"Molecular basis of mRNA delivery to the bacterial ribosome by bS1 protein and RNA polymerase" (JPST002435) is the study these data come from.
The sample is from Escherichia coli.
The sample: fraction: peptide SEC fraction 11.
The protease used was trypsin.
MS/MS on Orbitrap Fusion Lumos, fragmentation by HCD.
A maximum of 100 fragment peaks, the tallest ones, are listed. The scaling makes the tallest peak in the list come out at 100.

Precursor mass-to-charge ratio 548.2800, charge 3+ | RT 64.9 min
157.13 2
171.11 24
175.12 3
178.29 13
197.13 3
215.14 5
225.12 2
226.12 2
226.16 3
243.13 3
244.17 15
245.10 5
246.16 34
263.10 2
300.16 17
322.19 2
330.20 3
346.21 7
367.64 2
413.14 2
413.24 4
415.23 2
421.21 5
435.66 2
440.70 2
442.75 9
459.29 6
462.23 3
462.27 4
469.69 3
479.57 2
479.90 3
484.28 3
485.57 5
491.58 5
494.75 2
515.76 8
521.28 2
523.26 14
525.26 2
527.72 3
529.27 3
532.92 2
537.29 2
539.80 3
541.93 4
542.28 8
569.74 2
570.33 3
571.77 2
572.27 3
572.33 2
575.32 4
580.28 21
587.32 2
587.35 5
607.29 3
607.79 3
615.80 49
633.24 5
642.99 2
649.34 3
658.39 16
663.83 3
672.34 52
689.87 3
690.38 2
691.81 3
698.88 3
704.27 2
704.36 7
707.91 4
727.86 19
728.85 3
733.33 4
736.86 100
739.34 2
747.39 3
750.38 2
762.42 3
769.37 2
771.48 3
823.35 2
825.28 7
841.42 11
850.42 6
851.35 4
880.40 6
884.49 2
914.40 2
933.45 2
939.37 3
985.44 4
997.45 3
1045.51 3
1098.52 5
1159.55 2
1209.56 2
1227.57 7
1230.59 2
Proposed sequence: GIELANGFHELTDAR (99%)
Modifications: none
Mass error: +4.3 ppm
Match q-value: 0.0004
Protein: Elongation factor P--(R)-beta-lysine ligase (epmA, P0A8N9)
Order taken from the database: T12-D13
Assignments: y1 at 175.12; y2 at 246.16; y4 at 462.23; y5 at 575.32; y6 at 704.36; y7 at 841.42; y7 2+ at 421.21; y8 2+ at 494.75; y9 at 1045.51; y9 2+ at 523.26; y10 at 1159.55; y10 2+ at 580.28; y11 at 1230.59; y11 2+ at 615.80; y12 2+ at 672.34; y13 2+ at 736.86; y13 3+ at 491.58; y14 3+ at 529.27; b2 at 171.11; b3 at 300.16; b4 at 413.24; b5 at 484.28; y10-NH3 2+ at 571.77; y11-NH3 2+ at 607.29; y12-NH3 2+ at 663.83; y13-H2O 2+ at 727.86; precursor-H2O 3+ at 542.28; int LT-H2O at 197.13; int LT at 215.14; int IE-H2O at 225.12; int IE at 243.13; y10-NH3 2+ M+1 at 572.27; y11-NH3 2+ M+1 at 607.79